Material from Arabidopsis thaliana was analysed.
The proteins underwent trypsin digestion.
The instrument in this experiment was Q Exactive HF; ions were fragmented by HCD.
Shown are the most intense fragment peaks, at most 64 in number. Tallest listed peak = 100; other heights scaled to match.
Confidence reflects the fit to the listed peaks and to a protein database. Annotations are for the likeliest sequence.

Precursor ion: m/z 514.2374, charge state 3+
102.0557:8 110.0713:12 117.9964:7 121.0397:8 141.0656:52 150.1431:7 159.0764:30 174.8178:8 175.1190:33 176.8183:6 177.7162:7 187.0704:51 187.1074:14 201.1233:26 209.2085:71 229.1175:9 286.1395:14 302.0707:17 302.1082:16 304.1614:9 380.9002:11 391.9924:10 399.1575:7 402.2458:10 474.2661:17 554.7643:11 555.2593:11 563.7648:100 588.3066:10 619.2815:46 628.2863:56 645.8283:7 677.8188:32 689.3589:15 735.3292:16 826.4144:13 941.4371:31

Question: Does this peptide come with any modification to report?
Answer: No.

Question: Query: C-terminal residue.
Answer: Arginine [R].

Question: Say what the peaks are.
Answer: y1 at 175.1190 | y2 at 304.1614 | y4 at 474.2661 | y5 at 588.3066 | y6 at 689.3589 | y7 at 826.4144 | y8 at 941.4371 | y10(2+) at 563.7648 | y11(2+) at 628.2863 | y12(2+) at 677.8188 | y13(2+) at 735.3292 | b2 at 187.0704 | b3 at 286.1395 | b12(2+) at 619.2815 | y10-H2O(2+) at 554.7643 | a2 at 159.0764 | int VE-CO at 201.1233 | int VE at 229.1175 | imm. E at 102.0557 | imm. H at 110.0713

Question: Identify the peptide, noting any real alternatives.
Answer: ADVEGQDHTNGIER [high]

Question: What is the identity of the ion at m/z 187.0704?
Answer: The peak at m/z 187.0704 is b2: the first 2 residues (AD), charge 1+.

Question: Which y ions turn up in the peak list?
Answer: y1, y2, y4, y5, y6, y7, y8, y10, y11, y12 and y13.

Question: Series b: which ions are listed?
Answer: b2, b3 and b12.